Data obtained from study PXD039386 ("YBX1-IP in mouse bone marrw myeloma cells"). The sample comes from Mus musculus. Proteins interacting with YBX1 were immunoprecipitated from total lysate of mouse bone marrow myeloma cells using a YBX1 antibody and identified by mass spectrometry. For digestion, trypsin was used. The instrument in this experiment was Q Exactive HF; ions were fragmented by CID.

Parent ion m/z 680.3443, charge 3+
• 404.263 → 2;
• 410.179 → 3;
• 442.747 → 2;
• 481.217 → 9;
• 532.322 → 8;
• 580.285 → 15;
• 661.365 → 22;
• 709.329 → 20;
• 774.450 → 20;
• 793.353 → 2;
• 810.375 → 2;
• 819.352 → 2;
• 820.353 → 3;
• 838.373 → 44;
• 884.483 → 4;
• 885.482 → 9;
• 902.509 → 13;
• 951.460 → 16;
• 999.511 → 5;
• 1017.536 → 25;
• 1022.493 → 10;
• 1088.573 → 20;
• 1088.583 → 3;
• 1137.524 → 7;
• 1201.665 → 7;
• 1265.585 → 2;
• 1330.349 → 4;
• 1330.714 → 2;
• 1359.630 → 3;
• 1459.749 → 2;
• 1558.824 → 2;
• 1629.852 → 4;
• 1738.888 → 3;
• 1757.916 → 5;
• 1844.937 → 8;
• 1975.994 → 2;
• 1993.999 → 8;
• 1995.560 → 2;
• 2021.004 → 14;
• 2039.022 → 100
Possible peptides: {"(cam)-HSQAVEELADQLEQTKR": "45%", "H(cam)SQAVEELADQLEQTKR": "45%"}
From protein: Myosin-9 (Myh9, Q8VDD5)
Protein positions: 1194-1210
Taxon: Mus musculus
Precursor neutral mass: 2038.011 Da
Identified fragments, assuming the first: 404.263 is y3 | 410.179 is b3 | 481.217 is b4 | 532.322 is y4 | 580.285 is b5 | 661.365 is y5 | 709.329 is b6 | 774.450 is y6 | 810.375 is a7 | 838.373 is b7 | 885.482 is y7-NH3 | 902.509 is y7 | 951.460 is b8 | 1017.536 is y8 | 1022.493 is b9 | 1088.573 is y9 | 1137.524 is b10 | 1201.665 is y10 | 1265.585 is b11 | 1459.749 is y12 | 1558.824 is y13 | 1629.852 is y14 | 1757.916 is y15 | 1844.937 is y16 | 2039.022 is precursor